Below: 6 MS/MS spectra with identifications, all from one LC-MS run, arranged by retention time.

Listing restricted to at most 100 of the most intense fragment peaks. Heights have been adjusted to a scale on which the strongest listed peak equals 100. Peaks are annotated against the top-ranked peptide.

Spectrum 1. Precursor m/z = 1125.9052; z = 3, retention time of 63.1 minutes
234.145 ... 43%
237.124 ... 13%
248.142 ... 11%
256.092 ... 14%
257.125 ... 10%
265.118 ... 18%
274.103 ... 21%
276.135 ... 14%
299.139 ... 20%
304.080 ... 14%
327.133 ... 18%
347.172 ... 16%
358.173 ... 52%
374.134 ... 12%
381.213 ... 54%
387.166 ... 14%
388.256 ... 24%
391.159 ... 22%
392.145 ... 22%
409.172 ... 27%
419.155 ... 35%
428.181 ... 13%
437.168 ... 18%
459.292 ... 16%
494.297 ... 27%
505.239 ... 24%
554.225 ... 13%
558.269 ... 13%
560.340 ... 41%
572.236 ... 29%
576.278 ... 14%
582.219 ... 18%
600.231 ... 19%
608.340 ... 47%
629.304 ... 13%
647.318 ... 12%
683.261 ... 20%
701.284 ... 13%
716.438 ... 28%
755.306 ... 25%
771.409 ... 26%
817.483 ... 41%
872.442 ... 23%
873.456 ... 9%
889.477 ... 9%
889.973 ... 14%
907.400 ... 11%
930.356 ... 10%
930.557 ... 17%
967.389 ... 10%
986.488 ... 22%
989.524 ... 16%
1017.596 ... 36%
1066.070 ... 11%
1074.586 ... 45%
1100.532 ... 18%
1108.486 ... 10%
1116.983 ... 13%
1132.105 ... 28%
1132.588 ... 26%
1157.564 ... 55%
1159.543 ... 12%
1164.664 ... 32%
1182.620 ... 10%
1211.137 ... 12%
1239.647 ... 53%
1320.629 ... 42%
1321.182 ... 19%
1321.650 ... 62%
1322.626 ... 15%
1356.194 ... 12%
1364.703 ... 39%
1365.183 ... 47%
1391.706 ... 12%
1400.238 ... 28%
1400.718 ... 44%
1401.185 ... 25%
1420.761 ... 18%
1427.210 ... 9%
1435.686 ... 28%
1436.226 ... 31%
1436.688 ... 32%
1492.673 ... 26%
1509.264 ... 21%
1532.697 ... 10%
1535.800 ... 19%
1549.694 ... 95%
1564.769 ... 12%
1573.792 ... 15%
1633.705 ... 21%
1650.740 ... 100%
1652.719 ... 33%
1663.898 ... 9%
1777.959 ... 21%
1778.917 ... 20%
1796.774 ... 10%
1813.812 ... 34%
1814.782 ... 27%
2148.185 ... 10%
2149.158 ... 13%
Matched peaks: 1239.647 = y25++ | 358.173 = b3 | 1074.586 = y21++ | 560.340 = y6 | 817.483 = y9 | 1364.703 = y27++ | 1017.596 = y11 | 1164.664 = y12 | 716.438 = y8 | 1132.105 = y22++ | 1400.238 = y28++ | 505.239 = b4 | 388.256 = y4 | 1777.959 = y17 | 1509.264 = y30++ | 274.103 = internal-GTN(+0.98) | 1321.182 = y26++ | 1535.800 = y15 | 1420.761 = y14 | 930.557 = y10 | 989.524 = y19++ | 459.292 = y5 | 347.172 = internal-QFA | 889.973 = y17++ isotope | 576.278 = b5 | 256.092 = internal-GTN(+0.98)-H2O | 629.304 = b6-H2O | 558.269 = b5-H2O | 1564.769 = y31-NH3++ | 1356.194 = y27-NH3++ | 1391.706 = y28-NH3++ | 1211.137 = y24++ | 647.318 = b6 | 1066.070 = y21-NH3++ | 2148.185 = y21 | 1182.620 = y23++ | 1427.210 = y29-NH3++ | 889.477 = y17++ | 1663.898 = y16
Possible peptides:
- TQQFAASYGGTN(+0.98)GITVNKDQQFSITGVTAGLAK as its M+1 isotope, strong

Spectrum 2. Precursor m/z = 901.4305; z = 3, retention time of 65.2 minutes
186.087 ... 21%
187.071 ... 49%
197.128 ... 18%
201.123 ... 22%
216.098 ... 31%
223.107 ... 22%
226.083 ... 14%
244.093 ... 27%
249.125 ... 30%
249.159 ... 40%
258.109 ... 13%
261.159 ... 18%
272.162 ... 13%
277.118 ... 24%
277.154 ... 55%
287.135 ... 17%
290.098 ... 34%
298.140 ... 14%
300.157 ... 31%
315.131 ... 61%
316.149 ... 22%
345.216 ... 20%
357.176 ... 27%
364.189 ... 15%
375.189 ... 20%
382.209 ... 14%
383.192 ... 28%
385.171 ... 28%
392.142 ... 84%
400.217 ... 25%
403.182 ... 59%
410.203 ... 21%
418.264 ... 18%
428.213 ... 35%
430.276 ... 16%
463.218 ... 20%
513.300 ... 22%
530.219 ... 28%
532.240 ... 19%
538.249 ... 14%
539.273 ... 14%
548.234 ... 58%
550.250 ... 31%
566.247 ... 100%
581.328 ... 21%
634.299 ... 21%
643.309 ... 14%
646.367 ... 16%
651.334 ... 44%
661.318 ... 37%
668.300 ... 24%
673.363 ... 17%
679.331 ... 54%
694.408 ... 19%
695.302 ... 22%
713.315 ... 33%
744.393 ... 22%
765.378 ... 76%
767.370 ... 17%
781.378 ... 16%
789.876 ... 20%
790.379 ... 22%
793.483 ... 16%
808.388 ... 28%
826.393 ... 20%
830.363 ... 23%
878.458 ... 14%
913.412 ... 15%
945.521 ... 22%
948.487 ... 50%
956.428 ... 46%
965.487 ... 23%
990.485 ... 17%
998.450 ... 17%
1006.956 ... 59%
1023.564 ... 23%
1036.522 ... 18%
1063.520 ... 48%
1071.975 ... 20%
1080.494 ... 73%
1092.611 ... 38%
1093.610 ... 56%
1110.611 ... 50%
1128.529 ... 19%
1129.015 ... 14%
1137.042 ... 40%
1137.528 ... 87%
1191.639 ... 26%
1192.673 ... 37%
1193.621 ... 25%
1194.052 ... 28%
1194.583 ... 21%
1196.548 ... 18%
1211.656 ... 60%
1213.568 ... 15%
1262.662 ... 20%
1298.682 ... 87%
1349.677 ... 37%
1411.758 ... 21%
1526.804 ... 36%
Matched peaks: 1080.494 = y20++ | 315.131 = b4 | 1006.956 = y19++ | 948.487 = y9 | 1063.520 = y10 | 956.428 = y18++ | 1137.042 = y21++ | 1349.677 = y13 | 428.213 = b5 | 300.157 = internal-GEI | 400.217 = a5 | 744.393 = y7 | 790.379 = y15++ isotope | 186.087 = b3 | 410.203 = b5-H2O | 789.876 = y15++ | 1071.975 = y20-NH3++ | 1128.529 = y21-NH3++ | 287.135 = a4 | 673.363 = y6 | 998.450 = y19-NH3++ | 781.378 = y15-NH3++ | 430.276 = y4 | 364.189 = y7-NH3++ | 258.109 = internal-AGE
Possible peptides:
- GAGEILFTSMDNDGTKDGFANEALAR as its M+2 isotope, very strong

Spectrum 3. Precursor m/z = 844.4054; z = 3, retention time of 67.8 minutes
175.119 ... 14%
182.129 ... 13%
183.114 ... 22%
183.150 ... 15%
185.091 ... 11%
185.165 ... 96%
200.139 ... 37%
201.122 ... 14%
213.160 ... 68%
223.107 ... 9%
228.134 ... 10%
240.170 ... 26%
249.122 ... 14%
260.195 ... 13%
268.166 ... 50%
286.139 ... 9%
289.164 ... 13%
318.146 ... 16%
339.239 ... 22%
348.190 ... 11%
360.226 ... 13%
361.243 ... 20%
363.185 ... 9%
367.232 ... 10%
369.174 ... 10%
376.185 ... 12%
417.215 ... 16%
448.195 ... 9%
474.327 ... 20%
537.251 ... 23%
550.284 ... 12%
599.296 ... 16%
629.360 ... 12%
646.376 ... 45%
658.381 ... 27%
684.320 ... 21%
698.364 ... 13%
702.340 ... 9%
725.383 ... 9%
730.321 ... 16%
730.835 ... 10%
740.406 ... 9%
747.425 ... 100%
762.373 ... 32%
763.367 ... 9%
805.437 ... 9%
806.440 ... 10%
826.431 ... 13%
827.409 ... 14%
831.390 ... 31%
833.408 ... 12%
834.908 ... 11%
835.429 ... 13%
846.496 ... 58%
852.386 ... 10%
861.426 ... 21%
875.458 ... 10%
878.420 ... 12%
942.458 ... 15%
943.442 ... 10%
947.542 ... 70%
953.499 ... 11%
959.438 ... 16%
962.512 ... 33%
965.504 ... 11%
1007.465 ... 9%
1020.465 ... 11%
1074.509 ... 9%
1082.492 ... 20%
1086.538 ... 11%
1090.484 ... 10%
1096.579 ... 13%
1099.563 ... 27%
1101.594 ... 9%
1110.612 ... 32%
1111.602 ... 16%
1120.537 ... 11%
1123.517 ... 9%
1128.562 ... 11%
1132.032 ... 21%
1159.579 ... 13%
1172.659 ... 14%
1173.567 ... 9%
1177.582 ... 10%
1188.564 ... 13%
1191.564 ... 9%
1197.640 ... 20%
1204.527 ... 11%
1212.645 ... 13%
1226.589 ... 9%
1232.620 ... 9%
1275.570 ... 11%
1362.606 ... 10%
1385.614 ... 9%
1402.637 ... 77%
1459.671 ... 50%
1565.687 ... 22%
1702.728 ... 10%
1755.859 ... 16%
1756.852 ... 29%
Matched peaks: 1402.637 = y12 | 268.166 = b3 | 831.390 = y7 | 240.170 = a3 | 537.251 = y5 | 1565.687 = y13 | 339.239 = a4 | 1132.032 = y19++ | 684.320 = y6 | 1082.492 = y18++ | 959.438 = y8 | 1188.564 = y20++ | 965.504 = b9 | 348.190 = internal-SLF | 1128.562 = b10 | 1204.527 = y10 | 1702.728 = y14 | 367.232 = b4 | 1090.484 = y9 | 448.195 = internal-FHY | 363.185 = y3 | 1385.614 = y12-NH3 | 1123.517 = y19-NH3++
Possible peptides:
- GPIVNSLFHYPTNMQFFSSSEK as its M+1 isotope, very strong

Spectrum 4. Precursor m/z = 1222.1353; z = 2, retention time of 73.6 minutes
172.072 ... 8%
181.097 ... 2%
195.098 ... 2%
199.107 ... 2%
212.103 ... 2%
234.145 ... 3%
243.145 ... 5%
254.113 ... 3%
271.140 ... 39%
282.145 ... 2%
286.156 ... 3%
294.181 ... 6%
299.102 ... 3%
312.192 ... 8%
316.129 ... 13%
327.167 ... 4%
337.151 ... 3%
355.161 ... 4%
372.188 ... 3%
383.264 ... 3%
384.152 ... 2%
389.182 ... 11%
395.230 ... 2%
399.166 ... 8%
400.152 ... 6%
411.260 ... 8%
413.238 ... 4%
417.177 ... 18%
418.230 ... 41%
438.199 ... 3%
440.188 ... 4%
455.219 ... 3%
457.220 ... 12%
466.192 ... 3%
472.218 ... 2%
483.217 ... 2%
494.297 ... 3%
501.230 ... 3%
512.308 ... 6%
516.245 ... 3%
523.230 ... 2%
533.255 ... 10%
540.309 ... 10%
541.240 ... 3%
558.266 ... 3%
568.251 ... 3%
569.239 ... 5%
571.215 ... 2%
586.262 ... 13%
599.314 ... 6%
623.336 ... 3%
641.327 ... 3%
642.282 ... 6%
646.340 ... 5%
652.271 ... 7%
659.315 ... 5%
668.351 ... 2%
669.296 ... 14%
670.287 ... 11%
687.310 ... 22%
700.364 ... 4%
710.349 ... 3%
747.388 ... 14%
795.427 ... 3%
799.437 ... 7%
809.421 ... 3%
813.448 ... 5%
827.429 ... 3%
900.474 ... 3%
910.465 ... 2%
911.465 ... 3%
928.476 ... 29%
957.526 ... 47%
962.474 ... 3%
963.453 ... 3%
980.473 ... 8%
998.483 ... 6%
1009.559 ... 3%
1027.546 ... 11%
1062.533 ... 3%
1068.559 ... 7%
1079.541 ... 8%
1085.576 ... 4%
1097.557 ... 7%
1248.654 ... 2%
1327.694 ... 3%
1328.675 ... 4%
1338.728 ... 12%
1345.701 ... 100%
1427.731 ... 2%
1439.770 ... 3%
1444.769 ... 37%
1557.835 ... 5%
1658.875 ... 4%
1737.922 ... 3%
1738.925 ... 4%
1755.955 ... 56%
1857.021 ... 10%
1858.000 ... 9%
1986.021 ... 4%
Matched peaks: 1345.701 = y12 | 1755.955 = y16 | 957.526 = y9 | 418.230 = y4 | 271.140 = b3 | 1444.769 = y13 | 687.310 = b6 | 417.177 = internal-WET | 747.388 = y7 | 669.296 = b6-H2O | 316.129 = internal-WE | 586.262 = b5 | 457.220 = b4 | 670.287 = b6-NH3 | 389.182 = internal-PYQ | 533.255 = y5 | 172.072 = b2 | 411.260 = internal-PTIV | 312.192 = internal-PTI | 399.166 = internal-WET-H2O | 1068.559 = y10-NH3 | 1097.557 = b10 | 294.181 = internal-PTI-H2O | 569.239 = b5-NH3 | 243.145 = a3 | 659.315 = a6 | 646.340 = y6 | 440.188 = b4-NH3 | 1738.925 = y16-NH3 | 1085.576 = y10 | 413.238 = internal-TPTI | 700.364 = internal-PYQPIT | 1328.675 = y12-NH3 | 234.145 = y2 | 568.251 = b5-H2O | 254.113 = b3-NH3 | 558.266 = a5 | 286.156 = internal-VW | 1327.694 = y12-H2O | 516.245 = internal-VWET | 472.218 = internal-GVWE | 199.107 = internal-TP | 1427.731 = y13-NH3 | 181.097 = internal-TP-H2O | 1248.654 = y11
Possible peptides:
- NGVWETPTIVPYQPITLDPSSK as its M+1 isotope, very strong

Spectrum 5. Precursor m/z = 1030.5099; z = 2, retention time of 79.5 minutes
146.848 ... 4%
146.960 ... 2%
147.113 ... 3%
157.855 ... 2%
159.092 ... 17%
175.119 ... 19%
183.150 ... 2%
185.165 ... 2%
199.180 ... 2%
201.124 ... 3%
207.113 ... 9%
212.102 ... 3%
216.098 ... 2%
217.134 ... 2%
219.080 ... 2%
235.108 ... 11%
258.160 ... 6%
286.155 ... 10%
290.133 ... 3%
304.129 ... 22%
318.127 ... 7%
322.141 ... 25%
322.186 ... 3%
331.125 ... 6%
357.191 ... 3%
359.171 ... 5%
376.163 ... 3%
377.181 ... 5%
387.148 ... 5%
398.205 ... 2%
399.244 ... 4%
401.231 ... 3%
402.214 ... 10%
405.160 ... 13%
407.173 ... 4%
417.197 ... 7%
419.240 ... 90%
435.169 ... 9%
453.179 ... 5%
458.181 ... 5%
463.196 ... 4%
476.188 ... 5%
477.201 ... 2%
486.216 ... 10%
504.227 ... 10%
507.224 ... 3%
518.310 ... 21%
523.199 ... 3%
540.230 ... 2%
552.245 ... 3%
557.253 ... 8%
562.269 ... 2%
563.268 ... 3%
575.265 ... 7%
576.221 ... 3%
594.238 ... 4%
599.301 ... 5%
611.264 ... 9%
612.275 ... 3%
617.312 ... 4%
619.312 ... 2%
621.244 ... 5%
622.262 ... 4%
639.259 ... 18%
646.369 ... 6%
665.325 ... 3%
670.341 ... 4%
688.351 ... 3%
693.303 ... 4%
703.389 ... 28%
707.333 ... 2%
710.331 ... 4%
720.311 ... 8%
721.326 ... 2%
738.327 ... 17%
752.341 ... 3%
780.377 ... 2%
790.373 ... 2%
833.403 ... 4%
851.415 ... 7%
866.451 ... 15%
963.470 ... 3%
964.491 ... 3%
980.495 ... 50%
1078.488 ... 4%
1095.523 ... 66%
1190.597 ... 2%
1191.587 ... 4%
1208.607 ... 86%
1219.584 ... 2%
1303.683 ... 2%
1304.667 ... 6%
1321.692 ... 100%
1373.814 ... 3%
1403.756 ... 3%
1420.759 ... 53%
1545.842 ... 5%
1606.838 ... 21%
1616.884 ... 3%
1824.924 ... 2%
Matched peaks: 1321.692 = y11 | 419.240 = y3 | 1208.607 = y10 | 1095.523 = y9 | 1420.759 = y12 | 980.495 = y8 | 703.389 = y6 | 322.141 = b3 | 304.129 = b3-H2O | 518.310 = y4 | 1606.838 = y13 | 175.119 = y1 | 639.259 = b5 | 738.327 = b6 | 159.092 = imm(W) | 866.451 = y7 | 405.160 = internal-SMW | 235.108 = b2 | 504.227 = internal-SMWV | 286.155 = internal-WV | 402.214 = y3-NH3 | 207.113 = a2 | 435.169 = b4-H2O | 611.264 = a5 | 720.311 = b6-H2O | 318.127 = internal-MW | 851.415 = b7 | 417.197 = internal-MWV | 646.369 = y5 | 258.160 = internal-WV-CO | 1304.667 = y11-NH3 | 387.148 = internal-SMW-H2O | 453.179 = b4 | 621.244 = b5-H2O | 463.196 = internal-NYGQ | 1191.587 = y10-NH3 | 710.331 = a6 | 1078.488 = y9-NH3 | 833.403 = b7-H2O | 290.133 = internal-MW-CO | 963.470 = y8-NH3 | 964.491 = b8 | 322.186 = y2 | 401.231 = y3-H2O | 219.080 = internal-SM | 1190.597 = y10-H2O | 1303.683 = y11-H2O | 1824.924 = y15
Possible peptides:
- AYSMWVILDNYGQVPFR as its M+1 isotope, very strong

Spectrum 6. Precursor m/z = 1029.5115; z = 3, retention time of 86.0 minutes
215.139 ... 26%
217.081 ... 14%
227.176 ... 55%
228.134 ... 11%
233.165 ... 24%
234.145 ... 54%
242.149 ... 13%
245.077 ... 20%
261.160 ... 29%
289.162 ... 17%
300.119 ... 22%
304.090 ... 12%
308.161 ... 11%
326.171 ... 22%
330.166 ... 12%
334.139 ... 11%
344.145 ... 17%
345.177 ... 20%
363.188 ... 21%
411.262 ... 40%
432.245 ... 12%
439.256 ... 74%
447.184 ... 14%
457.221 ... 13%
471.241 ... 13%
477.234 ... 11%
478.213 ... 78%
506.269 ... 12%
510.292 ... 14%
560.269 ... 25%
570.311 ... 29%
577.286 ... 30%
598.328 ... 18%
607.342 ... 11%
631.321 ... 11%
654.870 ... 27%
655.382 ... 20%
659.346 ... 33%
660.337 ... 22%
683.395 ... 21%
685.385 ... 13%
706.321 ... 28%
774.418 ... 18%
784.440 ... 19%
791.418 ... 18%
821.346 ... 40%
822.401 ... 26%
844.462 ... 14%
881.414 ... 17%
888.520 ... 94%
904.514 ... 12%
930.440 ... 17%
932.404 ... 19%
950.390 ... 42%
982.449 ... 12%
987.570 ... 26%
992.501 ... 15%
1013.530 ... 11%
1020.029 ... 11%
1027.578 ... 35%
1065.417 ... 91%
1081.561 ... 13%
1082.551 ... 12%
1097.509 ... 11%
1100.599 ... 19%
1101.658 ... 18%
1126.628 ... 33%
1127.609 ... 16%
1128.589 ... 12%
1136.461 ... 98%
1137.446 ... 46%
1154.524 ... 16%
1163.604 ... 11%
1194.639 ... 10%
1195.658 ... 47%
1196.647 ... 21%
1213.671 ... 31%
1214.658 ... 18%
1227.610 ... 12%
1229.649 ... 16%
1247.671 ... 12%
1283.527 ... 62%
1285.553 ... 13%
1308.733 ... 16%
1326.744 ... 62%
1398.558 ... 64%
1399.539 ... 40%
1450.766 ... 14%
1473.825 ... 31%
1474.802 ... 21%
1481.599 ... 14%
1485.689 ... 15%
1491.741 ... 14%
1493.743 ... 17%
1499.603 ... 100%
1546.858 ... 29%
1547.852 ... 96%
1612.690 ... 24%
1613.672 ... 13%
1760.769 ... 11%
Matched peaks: 1499.603 = y13 | 1136.461 = y10 | 1065.417 = y9 | 478.213 = y4 | 1398.558 = y12 | 1326.744 = b12 | 1283.527 = y11 | 227.176 = b2 | 234.145 = y2 | 1195.658 = b11-H2O | 950.390 = y8 | 821.346 = y7 | 1027.578 = b9 | 1126.628 = b10 | 1473.825 = b13 | 1213.671 = b11 | 577.286 = y5 | 570.311 = b5 | 261.160 = internal-LF | 706.321 = y6 | 654.870 = b12-H2O++ | 215.139 = internal-IT | 233.165 = internal-LF-CO | 1612.690 = y14 | 363.188 = y3 | 1196.647 = b11-NH3 | 683.395 = b6 | 345.177 = y3-H2O | 245.077 = internal-DE | 784.440 = b7 | 598.328 = b11-H2O++ | 344.145 = internal-VDE | 1308.733 = b12-H2O | 217.081 = internal-TD | 1481.599 = y13-H2O | 330.166 = internal-ITD | 477.234 = internal-FITD | 334.139 = internal-DFA | 607.342 = b11++
Possible peptides:
- IIVDEITKDVSLFITDFADEDEVDESK as its M+1 isotope, very strong

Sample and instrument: Species of origin: Maribacter sp. MAR_2009_72. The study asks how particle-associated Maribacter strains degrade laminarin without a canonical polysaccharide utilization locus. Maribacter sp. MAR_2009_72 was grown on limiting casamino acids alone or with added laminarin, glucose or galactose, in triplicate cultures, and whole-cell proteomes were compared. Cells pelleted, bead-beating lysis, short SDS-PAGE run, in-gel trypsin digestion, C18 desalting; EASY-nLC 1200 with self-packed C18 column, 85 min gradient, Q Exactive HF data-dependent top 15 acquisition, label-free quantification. Proteolysis: trypsin. Acquisition details: instrument Q Exactive HF, fragmentation HCD.